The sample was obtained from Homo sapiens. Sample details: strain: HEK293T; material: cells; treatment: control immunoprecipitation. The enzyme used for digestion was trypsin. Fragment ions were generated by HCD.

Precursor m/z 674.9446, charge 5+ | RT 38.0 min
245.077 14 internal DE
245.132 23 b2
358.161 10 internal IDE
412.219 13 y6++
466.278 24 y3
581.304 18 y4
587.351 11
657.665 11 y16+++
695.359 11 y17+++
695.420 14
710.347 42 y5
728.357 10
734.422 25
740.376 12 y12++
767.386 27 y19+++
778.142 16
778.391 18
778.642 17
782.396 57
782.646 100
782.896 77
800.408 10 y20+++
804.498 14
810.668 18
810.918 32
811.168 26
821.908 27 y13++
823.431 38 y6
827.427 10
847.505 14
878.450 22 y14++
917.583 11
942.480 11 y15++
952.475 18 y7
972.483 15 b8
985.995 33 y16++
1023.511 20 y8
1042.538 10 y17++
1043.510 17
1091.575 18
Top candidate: MIDELNKQVSELSQLYKEAQAELEDYRK, 0.99
Modifications: none
Elemental formula: C146H236N38O51S
Mass error: +3.1 ppm
Backbone bonds with an ion: 15 of 27
From protein: Ankycorbin (RAI14, Q9P0K7)
Residues: 637-664
Taxon: Homo sapiens
Stretches of unproven order: M1-I2, D3-Q8, S10-E11, K17-Q20, Y26-K28